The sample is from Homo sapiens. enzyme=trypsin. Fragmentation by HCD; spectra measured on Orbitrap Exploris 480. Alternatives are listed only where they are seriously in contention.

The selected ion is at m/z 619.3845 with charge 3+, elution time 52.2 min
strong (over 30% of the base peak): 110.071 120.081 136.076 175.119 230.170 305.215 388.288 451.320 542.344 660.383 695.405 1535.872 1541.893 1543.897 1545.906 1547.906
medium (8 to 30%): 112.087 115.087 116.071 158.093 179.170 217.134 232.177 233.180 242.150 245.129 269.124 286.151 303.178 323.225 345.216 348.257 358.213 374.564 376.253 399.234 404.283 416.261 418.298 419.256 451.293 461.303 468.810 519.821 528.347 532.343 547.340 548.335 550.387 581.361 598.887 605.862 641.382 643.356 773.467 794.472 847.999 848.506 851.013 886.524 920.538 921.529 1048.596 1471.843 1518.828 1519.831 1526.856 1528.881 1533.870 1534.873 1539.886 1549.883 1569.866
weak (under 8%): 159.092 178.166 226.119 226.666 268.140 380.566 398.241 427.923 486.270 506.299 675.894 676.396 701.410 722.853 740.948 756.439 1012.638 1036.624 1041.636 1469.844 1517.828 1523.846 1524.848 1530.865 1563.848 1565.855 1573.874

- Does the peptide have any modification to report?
  Yes (a TMTpro tag on the N-terminus and a TMTpro tag on K2).

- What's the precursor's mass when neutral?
  That works out to 1855.132 Da: (m/z − 1.00728) × 3.

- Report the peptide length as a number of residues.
  Residues: 10.

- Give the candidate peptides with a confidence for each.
  [TMTpro]-AK[TMTpro]QFLPFLQR - 99%

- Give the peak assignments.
  112.087: Imm-R-NH3; 120.081: Imm-F; 158.093: y1-NH3; 175.119: y1; 286.151: y2-NH3; 303.178: y2; 305.215: tag ion; 348.257: a1; 358.213: int(FLP); 376.253: b1; 399.234: y3-NH3; 416.261: y3; 468.810: b3++; 486.270: int(QFLP); 542.344: b4++; 598.887: b5++; 643.356: y5-NH3; 660.383: y5; 740.948: y9++; 756.439: y6-NH3; 773.467: y6; 920.538: y7; 1048.596: y8

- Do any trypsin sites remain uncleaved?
  1 altogether: after K2.